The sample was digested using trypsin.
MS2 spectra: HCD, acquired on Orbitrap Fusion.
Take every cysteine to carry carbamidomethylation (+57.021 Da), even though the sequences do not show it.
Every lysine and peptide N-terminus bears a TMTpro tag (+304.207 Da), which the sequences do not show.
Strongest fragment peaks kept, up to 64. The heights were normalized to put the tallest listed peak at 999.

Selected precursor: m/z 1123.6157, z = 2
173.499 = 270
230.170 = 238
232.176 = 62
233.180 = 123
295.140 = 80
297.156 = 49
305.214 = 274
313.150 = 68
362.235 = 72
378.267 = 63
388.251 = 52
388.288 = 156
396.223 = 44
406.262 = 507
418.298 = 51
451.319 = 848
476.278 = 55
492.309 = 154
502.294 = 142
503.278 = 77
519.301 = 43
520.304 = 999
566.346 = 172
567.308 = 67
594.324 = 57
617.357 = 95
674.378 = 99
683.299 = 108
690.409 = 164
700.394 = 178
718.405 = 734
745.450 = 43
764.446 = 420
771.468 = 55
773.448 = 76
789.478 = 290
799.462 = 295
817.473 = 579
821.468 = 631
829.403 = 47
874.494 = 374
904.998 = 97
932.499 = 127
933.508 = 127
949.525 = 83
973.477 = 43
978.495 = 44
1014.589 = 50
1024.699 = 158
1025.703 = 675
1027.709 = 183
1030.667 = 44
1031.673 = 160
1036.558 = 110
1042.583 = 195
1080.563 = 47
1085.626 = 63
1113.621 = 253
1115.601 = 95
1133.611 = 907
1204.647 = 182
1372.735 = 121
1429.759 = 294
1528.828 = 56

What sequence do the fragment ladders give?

The precursor appears at m/z 1123.6157 with charge 2+; its neutral mass is 2245.217 Da.

y series | from C-terminus | start H2O + H+ (19.018):
y1 451.319: +432.301 = K(+304.21)
y2 566.346: +115.027 = D
y4 764.446: +198.100 = a gap, perhaps P + T
y5 821.468: +57.022 = G
y6 949.525: +128.057 = Q
y7 1036.558: +87.033 = S
y8 1133.611: +97.053 = P
y9 1204.647: +71.036 = A
y11 1372.735: +168.088 = a gap, perhaps A + P
y12 1429.759: +57.024 = G
y13 1528.828: +99.069 = V
Final y -> MH+: 717.40 = a gap, not read here

Here is the b series, read from the N-terminus and starting from a proton (1.007):
b1 406.262: +405.255 = T with the terminal +304.21
b2 520.304: +114.042 = N
b3 617.357: +97.053 = P
b4 718.405: +101.048 = T
b5 817.473: +99.068 = V
b6 874.494: +57.021 = G
b8 1042.583: +168.089 = a gap, perhaps A + P
b9 1113.621: +71.038 = A

So far the sequence reads TNPTVG<gap 168.089>APSQG<gap 198.100>DK, with masses in place of the unread parts.

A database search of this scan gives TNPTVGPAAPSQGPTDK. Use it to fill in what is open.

PA accounts for the 168.089 gap (calc. 168.090).
PT accounts for the 198.100 gap (calc. 198.100).
Whole peptide: calculated 2245.220 Da, measured 2245.217.

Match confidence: almost certain
Fragment ions:
295.140  internal NPT-H2O
297.156  internal GPAA
305.214  tag ion
313.150  internal NPT
378.267  a1
406.262  b1
451.319  y1
492.309  a2
502.294  b2-H2O
503.278  b2-NH3
520.304  b2
566.346  y2
567.308  y8++
617.357  b3
690.409  a4
700.394  b4-H2O
718.405  b4
764.446  y4
789.478  a5
799.462  b5-H2O
817.473  b5
821.468  y5
874.494  b6
932.499  y6-NH3
933.508  y6-NH3 isotope
949.525  y6
1014.589  a8
1036.558  y7
1042.583  b8
1085.626  a9
1113.621  b9
1115.601  y8-H2O
1133.611  y8
1204.647  y9
1372.735  y11
1429.759  y12
1528.828  y13